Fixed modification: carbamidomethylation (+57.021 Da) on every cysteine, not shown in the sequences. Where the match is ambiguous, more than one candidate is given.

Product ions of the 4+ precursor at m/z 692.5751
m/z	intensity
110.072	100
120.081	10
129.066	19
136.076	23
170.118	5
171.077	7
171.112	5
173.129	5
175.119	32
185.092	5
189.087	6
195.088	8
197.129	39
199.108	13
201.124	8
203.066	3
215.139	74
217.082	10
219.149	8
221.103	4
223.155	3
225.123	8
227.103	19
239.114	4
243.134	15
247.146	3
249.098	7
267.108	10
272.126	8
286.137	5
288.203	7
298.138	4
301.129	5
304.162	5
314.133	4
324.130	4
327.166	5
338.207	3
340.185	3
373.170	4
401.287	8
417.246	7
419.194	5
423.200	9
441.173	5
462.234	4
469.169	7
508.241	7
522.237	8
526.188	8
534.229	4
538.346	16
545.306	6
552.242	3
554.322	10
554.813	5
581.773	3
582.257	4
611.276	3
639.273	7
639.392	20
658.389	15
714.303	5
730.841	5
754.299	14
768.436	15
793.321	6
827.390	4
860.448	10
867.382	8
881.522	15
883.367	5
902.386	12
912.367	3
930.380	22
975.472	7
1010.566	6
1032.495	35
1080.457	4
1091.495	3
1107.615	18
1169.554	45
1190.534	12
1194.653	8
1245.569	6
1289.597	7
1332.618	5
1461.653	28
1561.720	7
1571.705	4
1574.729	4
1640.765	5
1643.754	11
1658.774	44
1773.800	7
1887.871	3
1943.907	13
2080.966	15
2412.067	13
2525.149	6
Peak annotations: 175.119 is y1, 304.162 is y2, 417.246 is y3, 545.306 is y4, 658.389 is y5, 860.448 is y7, 975.472 is y8, 1032.495 is y9, 1169.554 is y10, 1332.618 is y11, 730.841 is y13^2, 1561.720 is y14, 1658.774 is y15, 1773.800 is y16, 1943.907 is y18, 2080.966 is y19, 2412.067 is y22, 2525.149 is y23, 243.134 is b2, 508.241 is y9-NH3^2, 1640.765 is y15-H2O, 225.123 is b2-H2O, 338.207 is b3-H2O, 1091.495 is b10-H2O, 1289.597 is b12-H2O, 215.139 is a2, 129.066 is int GA, 171.112 is int GI, 173.129 is int IS-CO, 195.088 is int HG, 199.108 is int PT, 201.124 is int IS, 203.066 is int SD, 239.114 is int EH-CO, 249.098 is int EH-H2O, 267.108 is int EH, 286.137 is int GID, 301.129 is int YH, 314.133 is int DPT, 324.130 is int EHG, 327.166 is int PTGA, 423.200 is int HGID, 469.169 is int SDEH, 110.072 is imm H, 136.076 is imm Y
First choice: EIISDEHGIDPTGAYHGDSDLQLER (confidence 0.99)
Mods: none
Calculated monoisotopic mass: 2766.2733 Da
Error: -0.7 ppm
Cleavages seen: 18 of 24
Observed mass: 2766.271 Da
Peptide ends: one end was not made by the enzyme
Order not fixed by the main ion series: E1-I2, S4-E6, G8-I9, G13-A14, S19-D20

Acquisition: The study's record names Spodoptera frugiperda and Trichoplusia ni. The sample: strain: Sf21; material: cells; extract: tryptic peptides, high pH reversed-phase prefractionated; method: MaxQuant Andromeda peak list, HCD FTMS. The protease here was trypsin. Processing: isotope clusters collapsed and converted to charge 1; other peaks left as measured.